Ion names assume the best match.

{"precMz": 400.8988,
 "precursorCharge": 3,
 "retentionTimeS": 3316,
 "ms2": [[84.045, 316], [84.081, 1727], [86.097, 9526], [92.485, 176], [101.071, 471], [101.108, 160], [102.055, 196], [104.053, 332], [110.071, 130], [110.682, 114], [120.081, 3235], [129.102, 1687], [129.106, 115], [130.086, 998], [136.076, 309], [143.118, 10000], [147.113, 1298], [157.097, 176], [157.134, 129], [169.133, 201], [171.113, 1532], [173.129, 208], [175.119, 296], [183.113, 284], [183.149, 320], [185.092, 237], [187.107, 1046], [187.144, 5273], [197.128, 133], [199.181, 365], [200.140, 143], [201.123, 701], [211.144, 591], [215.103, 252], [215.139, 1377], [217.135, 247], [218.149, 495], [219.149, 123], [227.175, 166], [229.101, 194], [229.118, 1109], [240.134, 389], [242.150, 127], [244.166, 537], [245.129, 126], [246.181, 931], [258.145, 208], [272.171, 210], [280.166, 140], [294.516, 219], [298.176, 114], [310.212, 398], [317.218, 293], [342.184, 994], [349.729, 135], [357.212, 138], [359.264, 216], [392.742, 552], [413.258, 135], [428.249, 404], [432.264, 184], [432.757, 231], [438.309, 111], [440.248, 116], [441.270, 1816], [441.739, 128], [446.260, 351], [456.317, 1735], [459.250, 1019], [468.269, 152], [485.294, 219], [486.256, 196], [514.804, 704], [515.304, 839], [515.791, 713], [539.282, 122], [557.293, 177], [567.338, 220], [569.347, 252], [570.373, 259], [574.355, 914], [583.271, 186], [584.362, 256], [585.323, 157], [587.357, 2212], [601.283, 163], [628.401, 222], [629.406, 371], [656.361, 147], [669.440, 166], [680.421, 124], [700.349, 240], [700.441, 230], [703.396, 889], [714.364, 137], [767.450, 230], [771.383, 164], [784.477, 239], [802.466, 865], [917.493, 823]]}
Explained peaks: y1 147.113, y2 218.149, y3 317.218, y4 446.260, y5 574.355, y6 703.396, y7 802.466, y8 917.493, y8^2 459.250, y9^2 515.791, b2 171.113, y1-H2O 129.102, y1-NH3 130.086, y2-H2O 200.140, y2-NH3 201.123, y4-H2O 428.249, a2 143.118, int(DV-CO) 187.107, int(II-CO) 199.181, int(DV) 215.103, int(II) 227.175, int(ID) 229.118, int(EK-H2O) 240.134, int(EK) 258.145, int(VEK) 357.212, int(IIDV) 441.270, int(VEKE) 486.256, immonium E-H2O 84.045, immonium K-NH3 84.081, immonium L/I 86.097, immonium K 101.108, immonium E 102.055
Sequence: GIIDVEKEVAK
Estimated confidence: 0.99
Monoisotopic mass: 1199.6762 Da | Share of listed intensity explained: 57% | Backbone bonds with an ion: 9 of 10 | Observed mass: 1199.675 Da

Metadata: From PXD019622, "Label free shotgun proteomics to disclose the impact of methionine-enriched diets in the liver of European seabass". The sample material stems from Dicentrarchus labrax. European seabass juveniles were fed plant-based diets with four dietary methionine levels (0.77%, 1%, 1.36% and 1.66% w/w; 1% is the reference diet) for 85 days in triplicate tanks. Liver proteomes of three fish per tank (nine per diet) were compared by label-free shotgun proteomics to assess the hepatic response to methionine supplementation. The sample: material: liver; time: 85 days of feeding. The protease here was trypsin. Instrument | Q Exactive.